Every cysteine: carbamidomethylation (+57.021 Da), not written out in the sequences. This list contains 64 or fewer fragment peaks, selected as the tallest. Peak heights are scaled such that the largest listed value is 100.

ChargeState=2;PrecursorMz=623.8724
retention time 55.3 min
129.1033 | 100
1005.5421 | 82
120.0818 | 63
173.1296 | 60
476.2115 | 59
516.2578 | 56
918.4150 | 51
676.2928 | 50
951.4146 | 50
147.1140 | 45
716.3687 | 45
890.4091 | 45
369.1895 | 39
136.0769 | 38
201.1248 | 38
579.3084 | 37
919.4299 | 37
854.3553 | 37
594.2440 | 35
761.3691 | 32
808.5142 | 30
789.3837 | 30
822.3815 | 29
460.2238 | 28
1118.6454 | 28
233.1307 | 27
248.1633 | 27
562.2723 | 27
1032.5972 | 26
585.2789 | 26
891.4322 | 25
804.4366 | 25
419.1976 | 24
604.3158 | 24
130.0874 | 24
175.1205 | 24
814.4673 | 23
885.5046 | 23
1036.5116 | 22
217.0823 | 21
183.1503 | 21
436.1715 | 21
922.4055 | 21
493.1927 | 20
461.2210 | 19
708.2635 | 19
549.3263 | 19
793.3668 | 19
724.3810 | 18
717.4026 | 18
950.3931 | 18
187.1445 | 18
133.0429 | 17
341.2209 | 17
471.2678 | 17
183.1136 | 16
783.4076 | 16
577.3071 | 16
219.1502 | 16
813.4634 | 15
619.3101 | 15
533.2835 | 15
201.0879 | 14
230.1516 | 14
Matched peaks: 147.1140 (y1 +K), 248.1633 (y2 +T), 549.3263 (y5 +STL), 1005.5421 (y9), 1118.6454 (y10 +L), 129.1033 (y1-H2O), 130.0874 (y1-NH3), 230.1516 (y2-H2O)
Possible sequences: {"KLDEVLSTLTK": "probable"}
PTMs: none; Share of listed intensity explained: 18%; Cleavages seen: 5 of 10; Neutral mass: 1245.730 Da; Order not fixed by the main ion series: D3-L6, S7-L9

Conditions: The enzyme used for digestion was trypsin. Precursors were fragmented using HCD; instrument: Orbitrap Fusion Lumos.